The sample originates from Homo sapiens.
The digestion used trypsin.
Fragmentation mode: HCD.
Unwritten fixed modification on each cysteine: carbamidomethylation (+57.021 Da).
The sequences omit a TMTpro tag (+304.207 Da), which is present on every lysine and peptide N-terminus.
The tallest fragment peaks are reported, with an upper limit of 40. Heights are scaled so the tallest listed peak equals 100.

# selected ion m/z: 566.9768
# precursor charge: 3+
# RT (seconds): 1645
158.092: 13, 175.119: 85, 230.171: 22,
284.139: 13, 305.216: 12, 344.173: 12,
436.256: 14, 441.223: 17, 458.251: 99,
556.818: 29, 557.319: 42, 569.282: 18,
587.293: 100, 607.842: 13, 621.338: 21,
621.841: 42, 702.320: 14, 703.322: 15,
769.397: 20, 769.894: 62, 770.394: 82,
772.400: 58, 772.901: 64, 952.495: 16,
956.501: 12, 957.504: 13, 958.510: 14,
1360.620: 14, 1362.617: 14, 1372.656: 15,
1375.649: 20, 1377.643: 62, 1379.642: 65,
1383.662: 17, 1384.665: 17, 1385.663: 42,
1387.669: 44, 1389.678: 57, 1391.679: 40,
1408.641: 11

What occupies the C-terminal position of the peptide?
R, arginine.

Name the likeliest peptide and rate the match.
MKEDEPWR (99%)

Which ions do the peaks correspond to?
175.12 = y1, 458.25 = y3, 587.29 = y4, 702.32 = y5, 436.26 = b1, 556.82 = b4(2+), 621.34 = b5(2+), 158.09 = y1-NH3, 344.17 = y2-NH3, 441.22 = y3-NH3, 569.28 = y4-H2O, 305.22 = whole tag

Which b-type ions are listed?
b1, b4 and b5.

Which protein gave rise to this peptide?
Solute carrier family 12 member 2 (SLC12A2, P55011), residues 1126 to 1133.

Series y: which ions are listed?
y1, y3, y4 and y5.

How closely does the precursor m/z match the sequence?
The theoretical value, m/z 566.9758, yields a relative error of +1.7 ppm.